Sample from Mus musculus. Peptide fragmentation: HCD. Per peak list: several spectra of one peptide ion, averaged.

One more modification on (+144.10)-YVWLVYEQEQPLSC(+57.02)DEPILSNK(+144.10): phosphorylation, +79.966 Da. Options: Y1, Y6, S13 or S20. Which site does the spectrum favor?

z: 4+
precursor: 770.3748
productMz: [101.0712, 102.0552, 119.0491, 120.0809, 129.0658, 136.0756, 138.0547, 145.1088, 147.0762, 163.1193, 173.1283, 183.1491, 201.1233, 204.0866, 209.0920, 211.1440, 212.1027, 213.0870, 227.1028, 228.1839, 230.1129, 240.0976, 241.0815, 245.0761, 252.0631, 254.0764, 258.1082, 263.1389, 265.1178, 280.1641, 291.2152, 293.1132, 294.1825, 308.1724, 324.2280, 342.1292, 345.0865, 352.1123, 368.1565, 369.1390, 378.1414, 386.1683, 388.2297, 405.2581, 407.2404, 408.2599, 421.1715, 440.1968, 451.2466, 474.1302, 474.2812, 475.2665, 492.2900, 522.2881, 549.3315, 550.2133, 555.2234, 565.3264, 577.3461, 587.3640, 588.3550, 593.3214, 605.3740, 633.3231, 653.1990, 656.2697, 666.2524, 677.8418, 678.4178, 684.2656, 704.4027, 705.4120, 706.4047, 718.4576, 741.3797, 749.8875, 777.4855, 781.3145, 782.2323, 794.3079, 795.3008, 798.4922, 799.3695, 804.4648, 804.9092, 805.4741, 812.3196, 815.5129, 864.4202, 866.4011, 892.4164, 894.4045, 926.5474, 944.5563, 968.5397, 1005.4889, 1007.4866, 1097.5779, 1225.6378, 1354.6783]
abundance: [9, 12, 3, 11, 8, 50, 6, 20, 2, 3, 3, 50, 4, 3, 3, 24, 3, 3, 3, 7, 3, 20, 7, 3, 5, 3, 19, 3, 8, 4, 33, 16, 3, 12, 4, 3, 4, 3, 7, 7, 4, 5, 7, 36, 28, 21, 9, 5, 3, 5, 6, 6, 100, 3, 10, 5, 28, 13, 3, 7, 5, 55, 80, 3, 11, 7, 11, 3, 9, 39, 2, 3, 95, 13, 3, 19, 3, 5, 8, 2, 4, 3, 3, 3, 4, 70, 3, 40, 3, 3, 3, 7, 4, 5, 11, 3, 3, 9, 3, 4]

(+144.10)-YVWLVYEQEQPLS(+79.97)C(+57.02)DEPILSNK(+144.10), with S13 as the site. b6 at 968.5397, b7 at 1097.5779 and b9 at 1354.6783: consistent with S13, not with Y6. Ion(s) y3 at 492.2900, y4 at 605.3740 and y6 at 815.5129: match for S13, no match for S20. Judged by b3 at 593.3214, b4 at 706.4047 and b5 at 805.4741, the fit is to S13 and not to Y1.

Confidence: 0.99
Interpreted peaks:
101.0712  immonium Q
102.0552  immonium E
136.0756  immonium Y
145.1088  whole tag
173.1283  int LS-CO
183.1491  int PL-CO
201.1233  int LS
209.0920  int EP-H2O
211.1440  int PL
227.1028  int EP
230.1129  int EQ-CO
240.0976  int EQ-H2O
245.0761  int DE
258.1082  int EQ
263.1389  int VY
265.1178  int YE-CO
291.2152  y1
293.1132  int YE
294.1825  y4-H2O++
308.1724  b1
324.2280  int PIL
342.1292  int DEP
368.1565  int QEQ-H2O
378.1414  int PLS(+79.97)
386.1683  int QEQ
388.2297  y2-NH3
405.2581  y2
407.2404  b2
408.2599  y6++
421.1715  int YEQ
474.2812  y3-H2O
475.2665  y3-NH3
492.2900  y3
550.2133  int YEQE
565.3264  a3
587.3640  y4-H2O
593.3214  b3
605.3740  y4
653.1990  int PLS(+79.97)C(+57.02)D
678.4178  a4
706.4047  b4
718.4576  y5
749.8875  y12-H3PO4++
777.4855  a5
782.2323  int PLS(+79.97)C(+57.02)DE
798.4922  y6-NH3
805.4741  b5
815.5129  y6
926.5474  y7-H2O
944.5563  y7
968.5397  b6
1097.5779  b7
1225.6378  b8
1354.6783  b9